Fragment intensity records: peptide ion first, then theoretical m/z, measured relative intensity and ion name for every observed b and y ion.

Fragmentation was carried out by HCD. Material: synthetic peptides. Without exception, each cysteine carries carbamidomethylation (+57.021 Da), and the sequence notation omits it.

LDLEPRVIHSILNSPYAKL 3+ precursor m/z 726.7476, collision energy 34
132.102 35 y1
229.118 40 b2
260.197 71 y2
331.234 20 y3
342.202 12 b3
471.245 9 b4
537.309 43 b9++
580.825 100 b10++
591.350 31 y5
637.367 30 b11++
678.382 12 y6
693.909 22 b12++
724.399 12 b6
750.930 21 b13++
792.425 24 y7
794.446 34 b14++
823.467 17 b7
842.973 10 b15++
854.499 12 y15++
905.509 30 y8
936.551 60 b8
1018.593 15 y9
1073.610 20 b9
1105.625 15 y10
1160.642 15 b10
1273.726 12 b11

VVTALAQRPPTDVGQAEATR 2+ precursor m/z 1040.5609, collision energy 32
831.432 100 y8
839.510 33 b8
1241.612 50 y12
1249.690 83 b12

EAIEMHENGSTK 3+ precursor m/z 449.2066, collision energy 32
147.113 22 y1
201.087 6 b2
248.160 15 y2
314.171 2 b3
335.193 4 y3
386.683 100 y7++
392.214 9 y4
452.203 52 y8++
506.257 25 y5
516.724 48 y9++
573.266 19 y10++
608.785 3 y11++
635.299 52 y6
772.358 38 y7
903.399 12 y8
1032.442 6 y9

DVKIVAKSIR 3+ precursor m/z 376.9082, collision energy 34
175.119 76 y1
215.103 6 b2
252.169 10 y4++
287.687 10 y5++
288.203 19 y2
337.221 17 y6++
343.198 6 b3
375.235 100 y3
393.763 24 y7++
456.282 23 b4
457.811 54 y8++
503.330 36 y4
555.350 9 b5
574.367 56 y5
626.387 2 b6
673.436 57 y6
786.520 20 y7

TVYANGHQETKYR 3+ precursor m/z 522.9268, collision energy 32
175.119 6 y1
201.123 15 b2
338.182 3 y2
481.246 5 y7++
509.757 7 y8++
566.778 20 y9++
602.297 23 y10++
683.829 100 y11++
696.367 5 y5
733.363 3 y12++
824.426 11 y6
961.485 4 y7
1018.506 4 y8
1132.549 2 y9

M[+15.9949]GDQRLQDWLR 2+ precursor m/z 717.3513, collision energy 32
175.119 33 y1
205.064 2 b2
288.203 8 y2
320.091 2 b3
474.282 59 y3
480.714 2 b8++
493.780 3 y7++
557.809 100 y8++
589.309 5 y4
615.323 4 y9++
643.834 6 y10++
830.452 7 y6
960.420 22 b8
1146.500 4 b9
1259.584 4 b10

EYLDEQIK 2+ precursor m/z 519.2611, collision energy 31
147.113 28 y1
260.197 17 y2
293.113 9 b2
373.208 8 y6++
388.255 9 y3
517.298 28 y4
632.325 100 y5
745.409 59 y6
908.472 8 y7

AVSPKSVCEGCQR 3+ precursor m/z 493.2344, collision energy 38
171.113 44 b2
175.119 17 y1
258.145 6 b3
303.178 9 y2
405.155 2 y6++
463.208 8 y3
520.230 57 y4
562.253 23 y9++
570.325 2 b6
610.779 20 y10++
649.272 32 y5
654.295 13 y11++
669.393 2 b7
809.303 54 y6
908.371 35 y7
995.403 100 y8
1123.498 22 y9

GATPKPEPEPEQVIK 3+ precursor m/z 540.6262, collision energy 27
129.066 5 b2
147.113 5 y1
228.134 1 b5++
230.114 14 b3
260.197 3 y2
357.213 55 y6++
359.265 2 y3
454.230 11 b9++
470.261 15 y8++
487.324 4 y4
583.309 8 y10++
616.366 5 y5
647.356 4 y11++
681.357 21 b7
695.882 20 y12++
713.419 100 y6
746.406 12 y13++
842.462 4 y7
907.452 10 b9
939.515 8 y8
1165.610 8 y10

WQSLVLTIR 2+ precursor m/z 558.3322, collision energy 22
175.119 3 y1
288.203 3 y2
315.145 70 b2
389.251 7 y3
402.177 8 b3
465.293 3 y8++
502.335 15 y4
515.261 2 b4
601.403 15 y5
614.330 3 b5
714.487 12 y6
727.414 1 b6
801.519 100 y7
929.578 7 y8

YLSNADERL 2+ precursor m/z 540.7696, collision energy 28
277.155 20 b2
288.203 2 y2
364.187 3 b3
402.696 1 y7++
417.246 11 y3
459.238 2 y8++
532.273 12 y4
603.310 8 y5
717.353 12 y6
804.385 100 y7
917.469 10 y8

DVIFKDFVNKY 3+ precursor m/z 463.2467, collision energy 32
182.081 52 y1
215.103 100 b2
310.176 63 y2
328.187 7 b3
424.219 70 y3
457.243 64 y7++
523.287 26 y4
530.777 90 y8++
587.319 50 y9++
670.356 39 y5
718.377 11 b6
785.383 96 y6
865.445 7 b7
913.478 95 y7
1060.546 31 y8